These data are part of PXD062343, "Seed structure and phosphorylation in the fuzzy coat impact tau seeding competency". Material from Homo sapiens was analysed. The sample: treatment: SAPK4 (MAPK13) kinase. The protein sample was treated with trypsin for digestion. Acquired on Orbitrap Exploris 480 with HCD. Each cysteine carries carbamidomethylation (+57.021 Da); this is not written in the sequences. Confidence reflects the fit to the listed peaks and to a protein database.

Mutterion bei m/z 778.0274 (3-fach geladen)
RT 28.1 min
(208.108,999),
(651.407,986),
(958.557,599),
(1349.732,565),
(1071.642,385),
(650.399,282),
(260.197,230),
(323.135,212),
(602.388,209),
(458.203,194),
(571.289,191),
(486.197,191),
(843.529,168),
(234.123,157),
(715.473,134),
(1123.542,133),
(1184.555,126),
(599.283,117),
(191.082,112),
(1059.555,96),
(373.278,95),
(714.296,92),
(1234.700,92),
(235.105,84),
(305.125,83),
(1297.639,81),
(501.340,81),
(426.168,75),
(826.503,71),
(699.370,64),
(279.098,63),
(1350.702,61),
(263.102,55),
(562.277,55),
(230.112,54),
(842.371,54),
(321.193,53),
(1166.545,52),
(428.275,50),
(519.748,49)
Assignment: NFYDFYLVM[Oxidation]PFM[Oxidation]QTDLQK (confidence 0.60)
Neutral mass: 2331.060 Da
Peaks accounted for:
(208.108,999) n/a,
(651.407,986) n/a,
(958.557,599) n/a,
(1349.732,565) n/a,
(1071.642,385) n/a,
(650.399,282) n/a,
(260.197,230) n/a,
(323.135,212) n/a,
(602.388,209) n/a,
(458.203,194) n/a,
(571.289,191) n/a,
(486.197,191) n/a,
(843.529,168) n/a,
(234.123,157) a2,
(715.473,134) n/a,
(1123.542,133) y9,
(1184.555,126) n/a,
(599.283,117) n/a,
(191.082,112) n/a,
(1059.555,96) n/a,
(373.278,95) n/a,
(714.296,92) n/a,
(1234.700,92) n/a,
(235.105,84) n/a,
(305.125,83) n/a,
(1297.639,81) n/a,
(501.340,81) n/a,
(426.168,75) n/a,
(826.503,71) n/a,
(699.370,64) n/a,
(279.098,63) n/a,
(1350.702,61) n/a,
(263.102,55) n/a,
(562.277,55) y9^2,
(230.112,54) n/a,
(842.371,54) n/a,
(321.193,53) n/a,
(1166.545,52) n/a,
(428.275,50) n/a,
(519.748,49) n/a